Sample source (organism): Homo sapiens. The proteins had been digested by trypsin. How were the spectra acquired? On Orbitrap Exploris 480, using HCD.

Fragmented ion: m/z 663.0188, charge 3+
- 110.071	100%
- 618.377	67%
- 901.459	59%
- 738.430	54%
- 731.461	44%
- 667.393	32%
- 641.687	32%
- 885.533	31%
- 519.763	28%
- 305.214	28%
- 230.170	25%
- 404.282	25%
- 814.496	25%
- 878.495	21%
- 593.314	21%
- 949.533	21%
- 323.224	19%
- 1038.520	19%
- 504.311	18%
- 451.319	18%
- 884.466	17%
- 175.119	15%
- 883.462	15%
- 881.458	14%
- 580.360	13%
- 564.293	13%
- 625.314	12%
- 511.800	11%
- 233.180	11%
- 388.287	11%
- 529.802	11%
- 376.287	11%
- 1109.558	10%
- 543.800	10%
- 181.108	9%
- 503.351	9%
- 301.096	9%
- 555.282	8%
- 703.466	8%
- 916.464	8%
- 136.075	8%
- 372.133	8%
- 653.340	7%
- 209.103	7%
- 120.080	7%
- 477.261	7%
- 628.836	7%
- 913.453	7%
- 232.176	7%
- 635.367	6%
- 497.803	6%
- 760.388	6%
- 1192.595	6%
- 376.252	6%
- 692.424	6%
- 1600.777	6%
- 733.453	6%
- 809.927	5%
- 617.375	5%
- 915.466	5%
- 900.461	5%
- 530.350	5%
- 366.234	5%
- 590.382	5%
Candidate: (tmtpro)-VVDLM(ox)AHM(diox)ASK(tmtpro)E, probability 90%
Modifications: a TMTpro tag on the N-terminus, oxidation on M5, dioxidation on M8 and a TMTpro tag on K11
Formula: C72[13C]14H145N17[15N]4O27S2
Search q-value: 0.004
Protein: Glyceraldehyde-3-phosphate dehydrogenase (GAPDH, P04406)
Neutral mass: 1986.035 Da
Residues whose order the peaks leave open: K11-E12
Fragment assignments: 580.36 (y2); 667.39 (y3); 738.43 (y4); 901.46 (y5); 1038.52 (y6); 519.76 (y6 2+); 1109.56 (y7); 555.28 (y7 2+); 404.28 (b1); 503.35 (b2); 618.38 (b3); 731.46 (b4); 878.50 (b5); 949.53 (b6); 543.80 (b7 2+); 625.31 (b8 2+); 1192.60 (y8-CH4SO); 814.50 (b5-CH4SO); 885.53 (b6-CH4SO); 376.29 (a1); 590.38 (a3); 703.47 (a4); 641.69 (precursor-CH4SO 3+); 181.11 (internal-AH-CO); 209.10 (internal-AH); 301.10 (internal-HM(diox)); 372.13 (internal-AHM(diox)); 110.07 (immonium H); 305.21 (tag ion)